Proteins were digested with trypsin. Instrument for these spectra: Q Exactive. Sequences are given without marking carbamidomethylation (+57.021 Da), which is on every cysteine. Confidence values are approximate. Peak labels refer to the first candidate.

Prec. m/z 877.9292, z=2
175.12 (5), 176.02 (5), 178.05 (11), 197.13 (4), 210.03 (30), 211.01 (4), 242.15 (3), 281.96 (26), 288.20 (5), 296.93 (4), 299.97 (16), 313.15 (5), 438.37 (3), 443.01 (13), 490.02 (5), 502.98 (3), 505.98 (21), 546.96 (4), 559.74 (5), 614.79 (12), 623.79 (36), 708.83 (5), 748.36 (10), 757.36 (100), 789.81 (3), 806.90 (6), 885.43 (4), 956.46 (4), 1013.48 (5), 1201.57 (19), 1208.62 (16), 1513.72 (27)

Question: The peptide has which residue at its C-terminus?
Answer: It is arginine (R).

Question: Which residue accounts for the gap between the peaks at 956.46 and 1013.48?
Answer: A residue mass of 57.02, that of glycine (G), matches the observed gap of 57.02.

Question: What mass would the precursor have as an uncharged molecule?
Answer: 1753.844 Da, the result of (m/z minus 1.00728) times 2.

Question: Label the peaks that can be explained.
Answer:
  175.12 y1 +R
  288.20 y2 +L
  885.43 y7
  956.46 y8 +A
  1013.48 y9 +G
  1201.57 y11 +ST
  708.83 y14++ +SGA
  1513.72 y15 +P
  757.36 y15++
  806.90 y16++ +V
  242.15 b3 +AAV
  197.13 int. VP
  313.15 int. PSGA

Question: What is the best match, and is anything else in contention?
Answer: AAVPSGASTGAHEAMELR
ID confidence: 0.99

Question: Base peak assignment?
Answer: Assignment for m/z 757.36: y15++, i.e. the last 15 residues (PSGASTGAHEAMELR), charge 2+.